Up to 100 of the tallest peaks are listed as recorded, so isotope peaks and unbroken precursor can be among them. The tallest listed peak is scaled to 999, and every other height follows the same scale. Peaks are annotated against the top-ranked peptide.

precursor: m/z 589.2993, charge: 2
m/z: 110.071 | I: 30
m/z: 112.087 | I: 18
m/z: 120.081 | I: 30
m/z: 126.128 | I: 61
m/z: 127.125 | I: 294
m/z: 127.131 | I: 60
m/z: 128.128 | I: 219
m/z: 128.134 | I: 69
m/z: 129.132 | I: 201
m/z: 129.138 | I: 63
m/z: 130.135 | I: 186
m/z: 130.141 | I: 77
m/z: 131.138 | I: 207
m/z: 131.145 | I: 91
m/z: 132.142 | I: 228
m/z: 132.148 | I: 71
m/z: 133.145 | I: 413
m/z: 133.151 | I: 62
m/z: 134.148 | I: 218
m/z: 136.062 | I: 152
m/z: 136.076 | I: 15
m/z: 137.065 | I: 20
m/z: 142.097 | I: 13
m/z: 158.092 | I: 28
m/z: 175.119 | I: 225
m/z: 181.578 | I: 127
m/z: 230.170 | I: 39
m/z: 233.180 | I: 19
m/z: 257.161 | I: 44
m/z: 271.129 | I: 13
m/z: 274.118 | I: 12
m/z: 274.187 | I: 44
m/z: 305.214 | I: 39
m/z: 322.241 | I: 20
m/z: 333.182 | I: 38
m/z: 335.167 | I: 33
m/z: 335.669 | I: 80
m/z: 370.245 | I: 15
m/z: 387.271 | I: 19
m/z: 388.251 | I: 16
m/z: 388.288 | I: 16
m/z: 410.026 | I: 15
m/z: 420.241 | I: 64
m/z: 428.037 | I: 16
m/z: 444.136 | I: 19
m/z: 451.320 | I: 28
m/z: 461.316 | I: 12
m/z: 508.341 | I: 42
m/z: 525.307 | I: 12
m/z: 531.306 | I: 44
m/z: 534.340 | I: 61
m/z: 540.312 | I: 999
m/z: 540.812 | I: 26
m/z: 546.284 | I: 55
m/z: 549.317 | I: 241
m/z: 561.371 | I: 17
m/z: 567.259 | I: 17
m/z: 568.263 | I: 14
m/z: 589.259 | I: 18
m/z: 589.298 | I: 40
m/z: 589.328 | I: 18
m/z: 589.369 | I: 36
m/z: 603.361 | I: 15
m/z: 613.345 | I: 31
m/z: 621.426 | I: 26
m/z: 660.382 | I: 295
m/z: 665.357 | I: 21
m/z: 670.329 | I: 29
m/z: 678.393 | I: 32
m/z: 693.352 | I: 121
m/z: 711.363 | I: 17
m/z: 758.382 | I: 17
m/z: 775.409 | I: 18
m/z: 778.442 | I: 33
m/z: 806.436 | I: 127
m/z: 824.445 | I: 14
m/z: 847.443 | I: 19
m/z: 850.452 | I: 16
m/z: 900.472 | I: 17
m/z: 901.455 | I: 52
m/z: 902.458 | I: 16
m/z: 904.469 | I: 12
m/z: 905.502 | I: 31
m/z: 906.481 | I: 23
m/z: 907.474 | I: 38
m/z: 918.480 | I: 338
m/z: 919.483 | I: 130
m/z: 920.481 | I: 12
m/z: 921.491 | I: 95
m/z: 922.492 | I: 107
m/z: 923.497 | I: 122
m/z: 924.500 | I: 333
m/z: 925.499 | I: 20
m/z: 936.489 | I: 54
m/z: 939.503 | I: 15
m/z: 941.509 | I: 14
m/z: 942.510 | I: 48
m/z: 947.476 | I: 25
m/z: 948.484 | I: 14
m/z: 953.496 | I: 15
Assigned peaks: y1 +R 175.119, y2 +V 274.187, y3 +L 387.271, y4 +F 534.340, b1 +(tmtpro)-D 420.241, y1-NH3 158.092, y2-NH3 257.161, y3-NH3 370.245, y5-H3PO4 603.361, y6-H3PO4 660.382, b3-H3PO4 546.284, b4-H3PO4 693.352, b5-H3PO4 806.436, b6-H3PO4 905.502, prec-H3PO4 2+ 540.312, prec 2+ 589.298, R-NH3 immonium 112.087, F immonium 120.081, intact tag 305.214, tag reporter 126.128, tag reporter 127.125, tag reporter 127.131, tag reporter 128.128, tag reporter 128.134, tag reporter 129.132, tag reporter 129.138, tag reporter 130.135, tag reporter 130.141, tag reporter 131.138, tag reporter 131.145, tag reporter 132.142, tag reporter 132.148, tag reporter 133.145, tag reporter 133.151, tag reporter 134.148, prec-H3PO4 2+ iso1 540.812
ID: (tmtpro)-DGS(ph)FLVR 0.90 / (tmtpro)-DGS(ph)FIVR 0.05
Mass error: -2.1 ppm
Bonds covered: 5 of 6
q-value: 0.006
Observed mass: 1176.584 Da
Order not fixed by the main ion series: G2-S3

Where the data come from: organism=Mus musculus. Recorded for this sample: material: bone marrow-derived macrophages. The proteins underwent trypsin digestion. Instrument: Orbitrap Eclipse (fragmentation by HCD).